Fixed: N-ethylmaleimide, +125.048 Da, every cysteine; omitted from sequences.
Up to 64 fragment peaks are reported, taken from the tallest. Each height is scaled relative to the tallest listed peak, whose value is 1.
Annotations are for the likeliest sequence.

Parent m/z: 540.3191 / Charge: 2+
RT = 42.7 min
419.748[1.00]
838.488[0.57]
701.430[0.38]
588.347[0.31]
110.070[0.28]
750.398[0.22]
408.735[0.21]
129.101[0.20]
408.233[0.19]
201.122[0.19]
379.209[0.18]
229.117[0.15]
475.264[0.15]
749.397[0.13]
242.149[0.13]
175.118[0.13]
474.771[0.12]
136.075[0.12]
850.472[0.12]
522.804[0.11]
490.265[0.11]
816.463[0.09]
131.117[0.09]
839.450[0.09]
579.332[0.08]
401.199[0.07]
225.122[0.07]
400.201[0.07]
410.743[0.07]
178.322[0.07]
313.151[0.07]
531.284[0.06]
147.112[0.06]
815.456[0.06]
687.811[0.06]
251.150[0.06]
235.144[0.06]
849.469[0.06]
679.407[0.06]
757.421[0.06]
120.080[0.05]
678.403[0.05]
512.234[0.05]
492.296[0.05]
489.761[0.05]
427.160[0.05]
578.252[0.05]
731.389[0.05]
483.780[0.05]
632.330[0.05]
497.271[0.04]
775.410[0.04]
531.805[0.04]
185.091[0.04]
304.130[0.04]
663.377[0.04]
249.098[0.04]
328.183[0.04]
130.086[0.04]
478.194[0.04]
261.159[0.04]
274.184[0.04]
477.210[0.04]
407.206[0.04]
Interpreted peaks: y1 +R at 175.118, y2 +V at 274.184, y5 +SNL at 588.347, y6 +L at 701.430, y7 +H at 838.488, y7^2 at 419.748, y8^2 +Q at 483.780, b2 +LQ at 242.149, b3 +H at 379.209, b4 +L at 492.296, b5 +S at 579.332, y7-H2O^2 at 410.743, y8-H2O^2 at 474.771, b2-NH3 at 225.122, b4-NH3 at 475.264, precursor-NH3^2 at 531.805, int(LS) at 201.122, int(HL) at 251.150, imm(H) at 110.070
Best candidate: LQHLSNLVR [0.99]
Molecular formula: C47H82N16O13; Calculated mass: 1078.6247 Da; Precursor mass error: -1.0 ppm; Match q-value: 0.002; Peptide ends: one end was not made by the enzyme; Residues the ladder does not order: N6-L7

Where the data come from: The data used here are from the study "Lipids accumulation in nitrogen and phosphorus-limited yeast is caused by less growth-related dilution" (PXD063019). Species in the dataset: Yarrowia lipolytica and Rhodotorula toruloides. The sample: strain: IFO0880; material: cells; method: label-free data-dependent acquisition, Orbitrap Fusion Lumos. The sample was digested using trypsin. Ions fragmented via HCD.